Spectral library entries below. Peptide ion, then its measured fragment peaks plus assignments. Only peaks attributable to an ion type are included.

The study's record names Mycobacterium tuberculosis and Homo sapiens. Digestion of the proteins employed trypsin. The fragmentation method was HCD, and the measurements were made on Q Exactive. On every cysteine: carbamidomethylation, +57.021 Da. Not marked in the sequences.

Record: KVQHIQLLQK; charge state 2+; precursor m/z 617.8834
101.071	19	imm. Q
101.107	6	a1
110.071	19	imm. H
129.102	100	y1-H2O
130.086	20	y1-NH3
147.112	33	y1
228.169	5	b2
242.149	16	internal IQ
251.149	5	internal HI
257.160	20	y2-H2O
258.143	31	y2-NH3
266.124	7	internal QH
275.170	16	y2
338.217	7	b3-H2O
339.199	4	b3-NH3
355.232	8	internal IQL
356.229	6	b3
359.204	5	b6-NH3++
367.717	13	b6++
379.207	8	internal QHI
388.255	8	y3
424.259	15	b7++
492.292	5	internal HIQL
493.289	8	b4
495.794	12	y8-NH3++
501.341	7	y4
578.377	5	a5
606.375	10	b5
612.372	7	y5-NH3
629.396	9	y5
717.402	6	b6-NH3
734.429	15	b6
742.480	9	y6
847.513	13	b7
879.541	13	y7
960.608	11	b8
990.577	6	y8-NH3
1007.595	5	y8
Probability: 0.99